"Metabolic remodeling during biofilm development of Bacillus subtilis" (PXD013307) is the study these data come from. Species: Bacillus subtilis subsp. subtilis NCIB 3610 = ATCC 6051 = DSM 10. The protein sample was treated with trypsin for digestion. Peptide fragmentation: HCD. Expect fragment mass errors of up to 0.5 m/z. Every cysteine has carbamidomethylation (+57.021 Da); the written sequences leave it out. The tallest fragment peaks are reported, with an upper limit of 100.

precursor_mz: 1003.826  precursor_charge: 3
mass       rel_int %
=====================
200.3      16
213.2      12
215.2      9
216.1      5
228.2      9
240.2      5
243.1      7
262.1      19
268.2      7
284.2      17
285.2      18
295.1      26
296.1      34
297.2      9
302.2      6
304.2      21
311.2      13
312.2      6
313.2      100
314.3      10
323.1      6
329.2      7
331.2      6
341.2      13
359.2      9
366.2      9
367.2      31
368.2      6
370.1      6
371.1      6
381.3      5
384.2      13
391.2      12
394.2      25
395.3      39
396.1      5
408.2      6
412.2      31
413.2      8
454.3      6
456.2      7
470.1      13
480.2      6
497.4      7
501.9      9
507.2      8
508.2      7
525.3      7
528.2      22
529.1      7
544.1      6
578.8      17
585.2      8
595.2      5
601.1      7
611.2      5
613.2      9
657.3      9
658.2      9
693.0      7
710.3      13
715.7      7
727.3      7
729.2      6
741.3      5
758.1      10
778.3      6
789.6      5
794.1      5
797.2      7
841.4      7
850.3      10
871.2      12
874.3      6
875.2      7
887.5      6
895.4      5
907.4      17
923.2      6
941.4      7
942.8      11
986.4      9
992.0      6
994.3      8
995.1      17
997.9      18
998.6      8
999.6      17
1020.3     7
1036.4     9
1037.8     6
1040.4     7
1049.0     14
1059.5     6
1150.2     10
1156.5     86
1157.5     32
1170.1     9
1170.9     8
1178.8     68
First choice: QALVIEGSDVLANHFGMAPGMLTEHESR (0.99)
Molecular formula: C129H205N37O42S2
Theoretical neutral mass: 3008.4484 Da
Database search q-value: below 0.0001
Protein match: Putative competence-damage inducible protein (cinA, P46323)
Measured neutral mass: 3008.456 Da
Residues whose order the peaks leave open: Q1-L3, S8-D9, H14-A18, L22-T23, S27-R28
Identified fragments: [(262.1, "y2"), (285.2, "a3"), (295.1, "b3-H2O"), (296.1, "b3-NH3"), (313.2, "b3"), (384.2, "a4"), (391.2, "y3"), (394.2, "b4-H2O"), (395.3, "b4-NH3"), (396.1, "b4-NH3 13C"), (412.2, "b4"), (413.2, "b4 13C"), (501.9, "y8²⁺"), (507.2, "b5-H2O or b10²⁺"), (525.3, "b5"), (528.2, "y4"), (529.1, "y4 13C"), (578.8, "y10²⁺"), (657.3, "y5"), (741.3, "y6-NH3"), (850.3, "y15²⁺"), (871.2, "y7"), (907.4, "y16²⁺"), (942.8, "y17²⁺"), (997.9, "p-H2O³⁺"), (999.6, "y18²⁺"), (1049.0, "y19²⁺"), (1059.5, "y9"), (1150.2, "y21²⁺"), (1156.5, "y10"), (1157.5, "y10 13C"), (1178.8, "y22²⁺")]